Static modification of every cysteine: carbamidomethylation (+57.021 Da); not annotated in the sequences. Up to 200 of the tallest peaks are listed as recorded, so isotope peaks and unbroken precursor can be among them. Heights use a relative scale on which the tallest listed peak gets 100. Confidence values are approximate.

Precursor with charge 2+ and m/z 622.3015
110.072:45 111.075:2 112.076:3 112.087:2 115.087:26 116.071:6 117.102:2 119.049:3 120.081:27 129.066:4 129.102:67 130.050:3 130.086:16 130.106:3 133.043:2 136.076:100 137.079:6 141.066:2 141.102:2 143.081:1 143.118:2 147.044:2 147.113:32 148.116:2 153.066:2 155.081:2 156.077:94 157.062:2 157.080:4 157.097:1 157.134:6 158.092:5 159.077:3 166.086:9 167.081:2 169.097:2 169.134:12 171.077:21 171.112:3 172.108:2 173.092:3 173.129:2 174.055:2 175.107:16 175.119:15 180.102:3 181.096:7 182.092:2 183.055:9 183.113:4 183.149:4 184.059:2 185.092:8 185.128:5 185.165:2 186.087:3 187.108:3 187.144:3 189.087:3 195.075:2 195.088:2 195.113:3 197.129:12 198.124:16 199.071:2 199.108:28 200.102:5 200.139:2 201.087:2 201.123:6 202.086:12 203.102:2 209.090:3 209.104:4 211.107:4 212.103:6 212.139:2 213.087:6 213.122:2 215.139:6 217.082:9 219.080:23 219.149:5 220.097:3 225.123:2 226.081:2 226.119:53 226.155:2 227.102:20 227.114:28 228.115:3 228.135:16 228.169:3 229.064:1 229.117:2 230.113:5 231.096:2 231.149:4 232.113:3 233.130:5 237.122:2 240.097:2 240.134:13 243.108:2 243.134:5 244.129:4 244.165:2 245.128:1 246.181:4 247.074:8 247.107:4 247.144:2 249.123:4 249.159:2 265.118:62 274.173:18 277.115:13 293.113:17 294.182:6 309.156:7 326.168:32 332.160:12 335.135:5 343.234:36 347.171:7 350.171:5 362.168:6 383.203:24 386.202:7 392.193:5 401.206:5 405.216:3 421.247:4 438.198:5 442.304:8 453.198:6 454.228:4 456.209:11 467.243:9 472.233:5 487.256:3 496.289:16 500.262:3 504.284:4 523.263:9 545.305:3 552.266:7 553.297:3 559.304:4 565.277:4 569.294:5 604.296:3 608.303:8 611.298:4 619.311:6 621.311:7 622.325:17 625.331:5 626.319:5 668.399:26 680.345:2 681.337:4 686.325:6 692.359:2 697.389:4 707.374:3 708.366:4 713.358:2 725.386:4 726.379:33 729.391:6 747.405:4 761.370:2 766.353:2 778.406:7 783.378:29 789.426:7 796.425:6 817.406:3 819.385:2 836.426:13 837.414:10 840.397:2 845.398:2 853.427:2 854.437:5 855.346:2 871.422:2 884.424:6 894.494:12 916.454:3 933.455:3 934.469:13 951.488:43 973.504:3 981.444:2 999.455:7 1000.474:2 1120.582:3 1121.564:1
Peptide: YEPQTELGVAH
Reliability: secure
PTMs: none
Bond coverage: 8 of 10
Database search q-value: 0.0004
Neutral mass: 1242.588 Da
Identified fragments: 110.07 Imm-H, 111.08 Imm-H iso1, 136.08 Imm-Y, 137.08 Imm-Y iso1, 156.08 y1, 157.08 y1 iso1, 209.10 y2-H2O, 227.11 y2, 228.12 y2 iso1, 228.14 internal GVA, 265.12 a2, 293.11 b2, 362.17 a3, 383.20 y4, 401.21 internal TELG, 456.21 internal EPQT, 467.24 y9-H2O++, 496.29 y5, 569.29 internal PQTEL, 625.33 y6, 626.32 internal PQTELG, 708.37 y7-H2O, 726.38 y7, 836.43 y8-H2O, 837.41 y8-NH3, 854.44 y8, 934.47 y9-NH3, 951.49 y9

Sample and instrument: The study's record names Spodoptera frugiperda and Trichoplusia ni. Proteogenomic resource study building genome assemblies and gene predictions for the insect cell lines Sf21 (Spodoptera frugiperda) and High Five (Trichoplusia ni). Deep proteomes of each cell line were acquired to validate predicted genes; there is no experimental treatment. Sample details: strain: Sf21; material: cells; extract: tryptic peptides, high pH reversed-phase prefractionated; method: MaxQuant Andromeda peak list, HCD FTMS. enzyme=trypsin. Charge deconvolution was applied to those fragments whose charge was readable.